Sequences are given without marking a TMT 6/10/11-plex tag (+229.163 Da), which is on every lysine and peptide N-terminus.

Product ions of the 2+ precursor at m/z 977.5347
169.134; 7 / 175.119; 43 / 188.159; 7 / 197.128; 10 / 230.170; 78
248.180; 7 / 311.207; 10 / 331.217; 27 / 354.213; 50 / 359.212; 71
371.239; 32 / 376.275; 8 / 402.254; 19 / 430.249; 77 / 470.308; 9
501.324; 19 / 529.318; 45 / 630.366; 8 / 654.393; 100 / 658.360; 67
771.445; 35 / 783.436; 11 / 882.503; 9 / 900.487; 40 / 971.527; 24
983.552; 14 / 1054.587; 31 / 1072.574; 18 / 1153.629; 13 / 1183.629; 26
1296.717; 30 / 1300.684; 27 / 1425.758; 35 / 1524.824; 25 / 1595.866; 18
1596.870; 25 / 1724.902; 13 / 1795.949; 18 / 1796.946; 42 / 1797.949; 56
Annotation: y1 (175.119), y3 (371.239), y4 (470.308), y6 (654.393), y7 (783.436), y8 (882.503), y9 (983.552), y10 (1054.587), y11 (1183.629), y12 (1296.717), y13 (1425.758), y14 (1524.824), y15 (1595.866), b1 (359.212), b2 (430.249), b3 (529.318), b4 (658.360), b5 (771.445), b6 (900.487), b7 (971.527), b8 (1072.574), b10 (1300.684), y3-NH3 (354.213), b9-H2O (1153.629), a1 (331.217), a2 (402.254), a3 (501.324), a4 (630.366), int. VP-CO (169.134), int. VP (197.128), tag ion (230.170), y15 13C (1596.870)
Rank 1: EAVELEATVEPSVPVR
Probability: 0.99
Other candidates: none found
Precursor error: -3.7 ppm
Backbone bonds with an ion: 13 of 15
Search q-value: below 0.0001
Protein: Anion exchange protein (SLC4A1, Q2Z1P9)
Protein positions: 265-280

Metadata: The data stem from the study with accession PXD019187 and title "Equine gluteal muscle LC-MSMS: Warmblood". Sampled organism(s): Equus caballus. Conditions of this sample: strain: Warmblood; material: gluteus medius muscle; mixed groups: myofibrillar myopathy and control horses in one TMT10 set; extract: RIPA buffer protein extract, tryptic peptides. Peptides were generated by digestion with trypsin. Acquisition was done on Q Exactive HF.